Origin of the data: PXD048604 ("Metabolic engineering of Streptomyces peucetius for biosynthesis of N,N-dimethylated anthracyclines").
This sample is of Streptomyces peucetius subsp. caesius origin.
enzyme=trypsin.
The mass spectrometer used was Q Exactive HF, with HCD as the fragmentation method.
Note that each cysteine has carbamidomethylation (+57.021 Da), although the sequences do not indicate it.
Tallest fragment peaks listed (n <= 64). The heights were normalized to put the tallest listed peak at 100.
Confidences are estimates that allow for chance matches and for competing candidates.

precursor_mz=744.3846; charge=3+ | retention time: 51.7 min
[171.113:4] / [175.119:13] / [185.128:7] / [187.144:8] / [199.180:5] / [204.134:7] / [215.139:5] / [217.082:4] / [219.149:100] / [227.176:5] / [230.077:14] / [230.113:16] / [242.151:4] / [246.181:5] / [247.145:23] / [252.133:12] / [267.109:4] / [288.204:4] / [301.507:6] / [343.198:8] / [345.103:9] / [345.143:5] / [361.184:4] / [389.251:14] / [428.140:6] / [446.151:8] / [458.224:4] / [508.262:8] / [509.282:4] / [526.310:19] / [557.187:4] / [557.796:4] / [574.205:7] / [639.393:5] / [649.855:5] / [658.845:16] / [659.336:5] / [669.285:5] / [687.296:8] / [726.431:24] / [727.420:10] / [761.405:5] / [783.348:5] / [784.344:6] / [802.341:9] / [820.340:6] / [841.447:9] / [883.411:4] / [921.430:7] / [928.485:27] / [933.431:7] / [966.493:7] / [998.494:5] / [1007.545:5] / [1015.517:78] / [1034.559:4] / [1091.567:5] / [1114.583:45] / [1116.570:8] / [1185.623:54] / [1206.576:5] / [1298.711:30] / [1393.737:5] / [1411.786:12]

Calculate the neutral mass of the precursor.
With 1.00728 as the proton mass, (m/z − 1.00728) × 3 = 2230.132 Da.

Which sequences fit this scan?
#1 FVNDDTQLLAVSSDSIHTLR: firm, 99%

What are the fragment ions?
171.113: int(AV), 175.119: y1, 185.128: int(LA), 187.144: int(TL-CO), 199.180: int(LL-CO), 215.139: int(TL), 217.082: int(DT), 219.149: a2, 227.176: int(LL), 230.077: int(ND), 230.113: int(TQ), 242.151: int(QL), 247.145: b2, 288.204: y2, 343.198: int(TQL), 345.103: int(NDD), 345.143: int(DTQ), 361.184: b3, 389.251: y3, 446.151: int(NDDT), 458.224: int(DTQL), 508.262: y9²⁺, 509.282: y4-NH3, 526.310: y4, 557.796: y10²⁺, 639.393: y5, 649.855: y12²⁺, 726.431: y6, 802.341: b7-H2O, 820.340: b7, 841.447: y7, 928.485: y8, 933.431: b8, 998.494: y9-NH3, 1015.517: y9, 1114.583: y10, 1185.623: y11, 1298.711: y12, 1411.786: y13

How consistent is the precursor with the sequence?
Using the theoretical m/z of 744.3816, one obtains an error of +4.0 ppm.

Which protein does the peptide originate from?
Peroxiredoxin (OGH68_10705, A0ABY6I4K8), residues 60 to 79.

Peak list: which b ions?
b2, b3, b7 and b8.

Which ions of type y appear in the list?
y1, y2, y3, y4, y5, y6, y7, y8, y9, y10, y11, y12 and y13.